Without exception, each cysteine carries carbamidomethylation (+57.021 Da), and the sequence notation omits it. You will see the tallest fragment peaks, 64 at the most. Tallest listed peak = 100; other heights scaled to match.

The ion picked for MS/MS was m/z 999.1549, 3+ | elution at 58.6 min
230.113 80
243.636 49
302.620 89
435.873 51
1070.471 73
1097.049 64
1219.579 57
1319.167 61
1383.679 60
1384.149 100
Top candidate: TQESLDEGVEKVTAIDQSFDQVGTKDR 0.60
Measured neutral mass: 2994.443 Da
Marked peaks: b2 230.113, b10-H2O 1070.471, y20^2 1097.049, y24^2 1319.167, y25^2 1383.679

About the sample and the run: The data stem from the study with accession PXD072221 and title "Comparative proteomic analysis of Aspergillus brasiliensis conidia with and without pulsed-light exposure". The sample was obtained from Aspergillus brasiliensis CBS 101740. The sample: strain: CBS 101740; material: conidia; treatment: untreated control; dose: 0 J/cm2. The peptides come from proteins digested with trypsin. MS instrument: Q Exactive HF.